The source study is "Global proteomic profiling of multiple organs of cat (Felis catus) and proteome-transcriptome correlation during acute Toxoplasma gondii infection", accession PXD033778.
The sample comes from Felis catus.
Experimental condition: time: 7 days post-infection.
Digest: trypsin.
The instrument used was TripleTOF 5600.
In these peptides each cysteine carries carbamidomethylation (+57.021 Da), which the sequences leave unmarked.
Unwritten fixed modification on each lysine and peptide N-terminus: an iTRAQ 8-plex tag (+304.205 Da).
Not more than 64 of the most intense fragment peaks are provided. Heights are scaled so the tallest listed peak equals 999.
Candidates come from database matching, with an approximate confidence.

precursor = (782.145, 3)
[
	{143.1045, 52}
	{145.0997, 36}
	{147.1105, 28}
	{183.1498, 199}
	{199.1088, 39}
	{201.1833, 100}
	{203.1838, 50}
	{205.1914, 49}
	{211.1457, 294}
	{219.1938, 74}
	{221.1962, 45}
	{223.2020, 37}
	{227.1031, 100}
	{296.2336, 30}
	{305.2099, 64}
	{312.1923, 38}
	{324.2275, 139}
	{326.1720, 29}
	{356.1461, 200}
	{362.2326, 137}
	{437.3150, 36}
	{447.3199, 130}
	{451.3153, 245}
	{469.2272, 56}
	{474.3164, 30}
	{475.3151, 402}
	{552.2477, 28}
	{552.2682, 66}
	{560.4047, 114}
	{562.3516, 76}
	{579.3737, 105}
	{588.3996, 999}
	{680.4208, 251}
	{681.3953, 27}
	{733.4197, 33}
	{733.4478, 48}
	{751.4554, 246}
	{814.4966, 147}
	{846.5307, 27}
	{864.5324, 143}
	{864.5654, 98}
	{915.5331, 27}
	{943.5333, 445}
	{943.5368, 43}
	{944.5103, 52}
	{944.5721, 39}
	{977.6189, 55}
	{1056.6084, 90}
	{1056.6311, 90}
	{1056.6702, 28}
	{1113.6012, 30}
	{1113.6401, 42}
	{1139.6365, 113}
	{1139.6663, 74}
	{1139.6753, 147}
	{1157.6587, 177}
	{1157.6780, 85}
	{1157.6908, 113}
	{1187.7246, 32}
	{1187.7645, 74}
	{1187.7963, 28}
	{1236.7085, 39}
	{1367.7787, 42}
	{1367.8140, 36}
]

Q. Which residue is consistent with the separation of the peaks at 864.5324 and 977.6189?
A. The spacing of 113.0865 matches leucine or isoleucine (L/I), whose residue mass is 113.0841.

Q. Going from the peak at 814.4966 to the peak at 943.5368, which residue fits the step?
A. They sit 129.0402 apart, and that matches glutamate (E) (residue mass 129.0426).

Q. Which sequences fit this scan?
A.
1. GLLPEELTPLILATQK [firm, 99%]

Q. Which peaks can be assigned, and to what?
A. 451.32 y1, 579.37 y2, 680.42 y3, 751.46 y4, 864.53 y5, 977.62 y6, 1187.76 y8, 362.23 b1, 475.32 b2, 588.40 b3, 814.50 b5, 943.54 b6, 1056.63 b7, 1157.68 b8, 1367.81 b10, 562.35 y2-NH3, 733.45 y4-H2O, 846.53 y5-H2O, 1139.67 b8-H2O, 1236.71 b9-H2O, 447.32 a2, 560.40 a3, 199.11 internal-TP, 227.10 internal-PE, 312.19 internal-LTP, 324.23 internal-LLP, 356.15 internal-PEE, 469.23 internal-LPEE, 305.21 cleaved tag

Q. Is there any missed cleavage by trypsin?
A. Missed sites: 0.